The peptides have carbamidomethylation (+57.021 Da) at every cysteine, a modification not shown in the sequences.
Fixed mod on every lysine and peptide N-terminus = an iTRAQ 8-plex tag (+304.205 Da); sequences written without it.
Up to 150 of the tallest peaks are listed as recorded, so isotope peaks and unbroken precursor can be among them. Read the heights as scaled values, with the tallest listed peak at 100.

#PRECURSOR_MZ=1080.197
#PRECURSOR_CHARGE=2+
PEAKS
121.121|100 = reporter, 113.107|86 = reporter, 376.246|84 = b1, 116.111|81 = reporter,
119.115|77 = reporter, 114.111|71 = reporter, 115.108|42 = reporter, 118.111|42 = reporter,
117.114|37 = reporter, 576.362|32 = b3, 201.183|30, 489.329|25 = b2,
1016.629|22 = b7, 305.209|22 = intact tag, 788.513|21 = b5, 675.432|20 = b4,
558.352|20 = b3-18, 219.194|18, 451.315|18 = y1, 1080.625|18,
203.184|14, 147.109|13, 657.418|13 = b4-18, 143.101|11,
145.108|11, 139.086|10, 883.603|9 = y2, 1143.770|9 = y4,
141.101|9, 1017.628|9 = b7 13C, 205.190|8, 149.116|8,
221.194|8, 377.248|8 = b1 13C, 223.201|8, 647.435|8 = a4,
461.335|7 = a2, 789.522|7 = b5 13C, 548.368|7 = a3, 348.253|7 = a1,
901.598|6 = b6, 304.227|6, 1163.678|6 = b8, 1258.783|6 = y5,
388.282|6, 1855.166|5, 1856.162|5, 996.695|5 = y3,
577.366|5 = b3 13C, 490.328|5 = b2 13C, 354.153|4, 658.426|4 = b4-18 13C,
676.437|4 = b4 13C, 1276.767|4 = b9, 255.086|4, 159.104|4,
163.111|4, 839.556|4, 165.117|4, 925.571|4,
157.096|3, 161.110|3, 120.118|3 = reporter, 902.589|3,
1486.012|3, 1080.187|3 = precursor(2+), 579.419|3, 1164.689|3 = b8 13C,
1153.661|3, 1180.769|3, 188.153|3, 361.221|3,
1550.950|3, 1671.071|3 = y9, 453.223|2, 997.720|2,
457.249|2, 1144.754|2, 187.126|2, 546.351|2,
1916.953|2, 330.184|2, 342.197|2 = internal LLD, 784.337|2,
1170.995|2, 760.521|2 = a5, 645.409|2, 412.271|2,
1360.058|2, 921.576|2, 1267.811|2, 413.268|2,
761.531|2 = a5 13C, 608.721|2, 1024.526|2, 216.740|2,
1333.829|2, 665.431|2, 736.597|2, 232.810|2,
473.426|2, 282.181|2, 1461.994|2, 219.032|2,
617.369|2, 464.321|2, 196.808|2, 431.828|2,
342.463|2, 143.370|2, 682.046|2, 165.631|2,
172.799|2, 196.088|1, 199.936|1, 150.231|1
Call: ALSVLLDFLKK, probability 0.99
Theoretical neutral mass: 2158.3857 Da
Matched intensity: 75%
Backbone bonds with an ion: 10 of 10
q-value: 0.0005
Taxon: Phaeodactylum tricornutum
Observed mass: 2158.379 Da
Stretches of unproven order: none

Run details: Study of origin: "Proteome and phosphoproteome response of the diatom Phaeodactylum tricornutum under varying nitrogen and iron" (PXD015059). The sample is from Phaeodactylum tricornutum. Experimental condition: material: cells. Digestion of the proteins employed trypsin. MS used: LTQ Orbitrap Velos.